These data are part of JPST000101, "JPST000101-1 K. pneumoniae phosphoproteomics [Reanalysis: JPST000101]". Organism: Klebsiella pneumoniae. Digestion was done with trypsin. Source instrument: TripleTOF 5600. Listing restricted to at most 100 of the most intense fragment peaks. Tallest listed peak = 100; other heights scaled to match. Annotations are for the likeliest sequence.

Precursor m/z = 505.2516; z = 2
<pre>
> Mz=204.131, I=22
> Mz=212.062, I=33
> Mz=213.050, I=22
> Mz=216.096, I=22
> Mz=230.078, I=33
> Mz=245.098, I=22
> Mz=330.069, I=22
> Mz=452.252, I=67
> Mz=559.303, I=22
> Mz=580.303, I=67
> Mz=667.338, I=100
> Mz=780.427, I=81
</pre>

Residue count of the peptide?
The peptide is 9 residues long.

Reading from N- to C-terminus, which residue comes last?
K = lysine.

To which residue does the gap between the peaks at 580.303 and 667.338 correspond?
gap=87.035; residue=serine (S); residue mass=87.032

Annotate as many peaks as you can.
ion	m/z
y(2) +GK	204.131
y(4) +FT	452.252
y(5) +Q	580.303
y(6) +S	667.338
y(7) +L	780.427
b(2) +DN	230.078
b(2)-NH3	213.050
int. SQ	216.096

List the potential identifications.
DNLSQFTGK [99%]

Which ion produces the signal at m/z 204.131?
m/z 204.131, ion y(2), the last 2 residues (GK), charge 1+.

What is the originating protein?
D-galactose/methyl-galactoside binding periplasmic protein MglB (mglB_1, A0A377VY68), residues 324 to 332 (not unique: other genes encoding it, 5).

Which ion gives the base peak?
m/z 667.338 is identified as y(6), representing the last 6 residues (SQFTGK), charge 1+.